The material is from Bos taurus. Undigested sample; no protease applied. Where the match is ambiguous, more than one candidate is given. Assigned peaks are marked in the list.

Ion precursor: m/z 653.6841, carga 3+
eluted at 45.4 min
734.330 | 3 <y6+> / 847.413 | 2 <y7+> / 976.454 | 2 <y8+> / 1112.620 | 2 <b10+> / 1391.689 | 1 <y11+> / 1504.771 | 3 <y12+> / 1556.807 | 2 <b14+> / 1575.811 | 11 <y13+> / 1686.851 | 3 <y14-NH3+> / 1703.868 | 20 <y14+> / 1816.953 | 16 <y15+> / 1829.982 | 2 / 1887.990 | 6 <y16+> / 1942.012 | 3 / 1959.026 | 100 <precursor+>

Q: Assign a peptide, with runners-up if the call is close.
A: AAIQALRKMELSDEVRE
Confidence: 99%